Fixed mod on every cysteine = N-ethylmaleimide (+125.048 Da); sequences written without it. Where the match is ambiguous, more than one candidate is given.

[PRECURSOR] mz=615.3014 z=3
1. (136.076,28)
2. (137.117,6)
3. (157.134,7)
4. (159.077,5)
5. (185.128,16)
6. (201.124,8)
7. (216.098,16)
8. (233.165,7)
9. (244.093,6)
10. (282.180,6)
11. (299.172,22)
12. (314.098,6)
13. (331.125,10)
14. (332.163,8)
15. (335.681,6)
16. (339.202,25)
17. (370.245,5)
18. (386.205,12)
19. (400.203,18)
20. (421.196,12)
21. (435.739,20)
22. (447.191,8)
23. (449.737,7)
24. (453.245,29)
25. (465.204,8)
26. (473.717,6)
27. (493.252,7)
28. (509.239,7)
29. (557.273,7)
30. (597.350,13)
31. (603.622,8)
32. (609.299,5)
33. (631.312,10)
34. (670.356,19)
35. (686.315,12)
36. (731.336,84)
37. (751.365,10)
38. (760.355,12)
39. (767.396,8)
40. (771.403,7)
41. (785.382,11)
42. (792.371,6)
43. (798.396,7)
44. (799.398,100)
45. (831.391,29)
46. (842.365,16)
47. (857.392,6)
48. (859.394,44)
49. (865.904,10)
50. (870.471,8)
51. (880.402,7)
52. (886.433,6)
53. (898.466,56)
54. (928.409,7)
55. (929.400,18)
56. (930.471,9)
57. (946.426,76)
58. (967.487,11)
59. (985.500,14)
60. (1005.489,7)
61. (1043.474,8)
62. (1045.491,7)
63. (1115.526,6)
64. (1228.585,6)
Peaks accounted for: y1+ +R[+10.0083] 185.128, y2+ +P 282.180, y3+ +G 339.202, y4+ +N 453.245, y6+ +DY 731.336, y7+ +Q 859.394, y8+ +S 946.426, y8++ 473.717, y9+ +V 1045.491, y13++ 792.371, y14++ +F 865.904, b5+ 670.356, b5++ 335.681, b6+ +E 799.398, b6++ 400.203, b7+ +V 898.466, b7++ 449.737, b8+ +S 985.500, b8++ 493.252, b10+ +QD 1228.585, y7-NH3+ 842.365, y7-H2O++ 421.196, y8-H2O+ 928.409, y8-NH3+ 929.400, y8-NH3++ 465.204, y14-NH3++ 857.392, b8-H2O+ 967.487, a2+ 233.165, a6+ 771.403, a7+ 870.471, p-H2O+++ 609.299, int SQ 216.098, int QD 244.093, int SQD 331.125, int FR[+10.0083]QD 557.273, immonium Y 136.076
Sequences that fit: {"IFR[+10.0083]QDEVSQDYNGPR[+10.0083]": "secure, 99%"}
Calculated monoisotopic mass: 1842.8764 Da | Mass error: +3.3 ppm | Share of listed intensity explained: 72% | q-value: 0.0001

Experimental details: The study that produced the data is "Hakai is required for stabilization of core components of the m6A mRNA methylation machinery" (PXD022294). Source species: Drosophila melanogaster. The sample: strain: S2R+; material: cells; silac mix: Hakai knockdown (heavy) vs lacZ control knockdown (light), forward. The proteins had been digested by trypsin. The spectra come from Q Exactive Plus, and fragmentation was by HCD.